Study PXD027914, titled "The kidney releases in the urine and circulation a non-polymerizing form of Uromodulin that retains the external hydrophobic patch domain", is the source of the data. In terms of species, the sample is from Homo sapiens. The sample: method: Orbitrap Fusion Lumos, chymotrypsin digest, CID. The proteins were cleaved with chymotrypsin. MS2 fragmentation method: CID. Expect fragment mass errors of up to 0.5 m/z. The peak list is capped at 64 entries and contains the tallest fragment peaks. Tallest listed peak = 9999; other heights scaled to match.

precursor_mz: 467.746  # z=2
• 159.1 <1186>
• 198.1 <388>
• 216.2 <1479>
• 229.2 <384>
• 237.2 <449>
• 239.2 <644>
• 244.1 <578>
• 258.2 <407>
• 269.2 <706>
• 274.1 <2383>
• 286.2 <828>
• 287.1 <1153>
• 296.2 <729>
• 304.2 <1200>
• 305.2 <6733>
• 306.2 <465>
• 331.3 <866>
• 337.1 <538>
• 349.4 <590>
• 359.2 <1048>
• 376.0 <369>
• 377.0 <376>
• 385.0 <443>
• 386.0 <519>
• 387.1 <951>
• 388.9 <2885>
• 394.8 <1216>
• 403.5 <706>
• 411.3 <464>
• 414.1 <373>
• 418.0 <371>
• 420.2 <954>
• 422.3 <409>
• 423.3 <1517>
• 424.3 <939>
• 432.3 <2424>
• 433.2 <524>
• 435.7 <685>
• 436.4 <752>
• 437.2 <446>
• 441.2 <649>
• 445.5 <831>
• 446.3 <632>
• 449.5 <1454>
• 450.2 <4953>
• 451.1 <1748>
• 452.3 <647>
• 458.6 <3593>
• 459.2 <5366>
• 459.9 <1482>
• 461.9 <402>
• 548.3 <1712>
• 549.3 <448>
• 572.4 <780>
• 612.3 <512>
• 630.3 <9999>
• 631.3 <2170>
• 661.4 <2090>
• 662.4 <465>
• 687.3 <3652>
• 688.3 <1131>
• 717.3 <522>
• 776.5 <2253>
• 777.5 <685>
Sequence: SADIKDSKA
Estimated confidence: confident
Theoretical neutral mass: 933.4767 Da; Protein match: Plastin-3 (PLS3, P13797); Position in protein: 293-301; Species: Homo sapiens; Neutral mass: 933.477 Da
Marked peaks: b6 630.3 | y3 305.2 | prec-H2O++ 459.2 | y7++ 388.9 | b3 274.1 | y7 776.5 | b6 M+1 631.3 | y6 661.4 | y5 548.3 | b8++ 423.3 | b2 159.1 | a4 or b7++ 359.2 | y4 420.2 | b4 387.1 | y6++ 331.3 | y7 M+1 777.5 | b7 717.3 | b6-H2O 612.3 | y6 M+1 662.4 | y5 M+1 549.3